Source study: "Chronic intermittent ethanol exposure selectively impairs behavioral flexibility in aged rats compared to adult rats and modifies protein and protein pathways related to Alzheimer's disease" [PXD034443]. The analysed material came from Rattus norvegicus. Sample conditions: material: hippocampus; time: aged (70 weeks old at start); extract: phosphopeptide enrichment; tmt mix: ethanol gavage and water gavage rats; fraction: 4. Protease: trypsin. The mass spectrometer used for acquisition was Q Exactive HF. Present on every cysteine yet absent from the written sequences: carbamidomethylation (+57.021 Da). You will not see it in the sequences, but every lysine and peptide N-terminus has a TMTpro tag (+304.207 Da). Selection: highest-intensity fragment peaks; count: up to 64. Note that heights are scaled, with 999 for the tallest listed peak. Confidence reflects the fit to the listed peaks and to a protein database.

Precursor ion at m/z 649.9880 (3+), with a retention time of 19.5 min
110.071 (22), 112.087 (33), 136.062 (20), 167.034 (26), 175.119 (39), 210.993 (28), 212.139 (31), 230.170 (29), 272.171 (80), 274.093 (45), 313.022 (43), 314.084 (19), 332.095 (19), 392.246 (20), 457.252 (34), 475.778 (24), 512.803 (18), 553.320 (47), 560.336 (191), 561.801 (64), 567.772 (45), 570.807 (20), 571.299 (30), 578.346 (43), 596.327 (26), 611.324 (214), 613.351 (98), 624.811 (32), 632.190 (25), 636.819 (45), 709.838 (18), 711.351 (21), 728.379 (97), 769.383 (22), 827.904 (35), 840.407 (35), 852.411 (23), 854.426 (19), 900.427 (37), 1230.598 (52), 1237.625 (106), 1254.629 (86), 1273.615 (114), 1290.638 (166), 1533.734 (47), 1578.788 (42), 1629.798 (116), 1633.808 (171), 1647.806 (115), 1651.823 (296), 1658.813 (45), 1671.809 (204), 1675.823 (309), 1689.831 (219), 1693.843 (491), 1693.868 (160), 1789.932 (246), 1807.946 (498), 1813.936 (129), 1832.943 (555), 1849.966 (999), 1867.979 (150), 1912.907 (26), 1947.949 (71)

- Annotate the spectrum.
    175.119 y1
  272.171 y2
  613.351 y5
  728.379 y6
  900.427 y8
  1290.638 y11
  392.246 b1
  596.327 y5-NH3
  711.351 y6-NH3
  1273.615 y11-NH3
  636.819 y11-H2O^2+
  560.336 b3-H3PO4
  475.778 b6-H3PO4^2+
  561.801 b8-H3PO4^2+
  1237.625 b9-H3PO4
  1947.949 precursor
  110.071 imm. H
  112.087 imm. R-NH3

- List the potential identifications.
    SVS(ph)PHRGDDQGRPR (98%)

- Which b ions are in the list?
  b1.